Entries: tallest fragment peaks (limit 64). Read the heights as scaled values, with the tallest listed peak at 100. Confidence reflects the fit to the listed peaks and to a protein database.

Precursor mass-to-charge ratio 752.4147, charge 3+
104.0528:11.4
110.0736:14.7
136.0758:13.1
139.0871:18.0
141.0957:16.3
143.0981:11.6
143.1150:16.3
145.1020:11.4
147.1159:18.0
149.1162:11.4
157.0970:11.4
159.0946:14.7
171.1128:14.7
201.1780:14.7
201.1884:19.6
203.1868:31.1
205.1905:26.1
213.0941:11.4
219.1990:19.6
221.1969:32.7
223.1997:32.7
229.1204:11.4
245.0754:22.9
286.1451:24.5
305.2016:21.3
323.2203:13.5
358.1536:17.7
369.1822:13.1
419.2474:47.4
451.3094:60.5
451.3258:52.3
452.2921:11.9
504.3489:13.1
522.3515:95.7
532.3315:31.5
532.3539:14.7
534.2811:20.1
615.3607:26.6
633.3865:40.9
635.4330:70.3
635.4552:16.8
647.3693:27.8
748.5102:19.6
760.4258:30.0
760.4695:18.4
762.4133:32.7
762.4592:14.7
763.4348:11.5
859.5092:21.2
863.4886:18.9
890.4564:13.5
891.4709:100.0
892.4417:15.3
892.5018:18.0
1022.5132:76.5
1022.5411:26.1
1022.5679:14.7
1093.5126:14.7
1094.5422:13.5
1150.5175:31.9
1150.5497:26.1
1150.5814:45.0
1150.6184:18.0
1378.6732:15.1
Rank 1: [+304.2054]-NLTEEMAGLDEIIAK[+304.2054]
Probability correct: 99%
Competing matches: none
Mods: an iTRAQ 8-plex tag on the N-terminus and an iTRAQ 8-plex tag on K15
Calculated mass: 2254.2340 Da
Intensity explained: 42%
Bonds covered: 12 of 14
Organism: Felis catus
Ion assignments: 891.4709: b_5, 522.3515: y_2, 1022.5132: b_6, 635.4330: y_3, 451.3258: y_1, 419.2474: b_1, 1150.5814: b_8, 633.3865: b_3, 762.4133: b_4, 532.3315: b_2, 615.3607: b_3-H2O, 748.5102: y_4, 1378.6732: b_10, 504.3489: a_2, 104.0528: M immonium

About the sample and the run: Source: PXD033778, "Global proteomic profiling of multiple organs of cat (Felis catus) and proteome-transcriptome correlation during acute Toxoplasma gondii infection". This sample is of Felis catus origin. Experimental condition: time: 7 days post-infection. Protein digestion was performed with trypsin. These spectra were measured on TripleTOF 5600.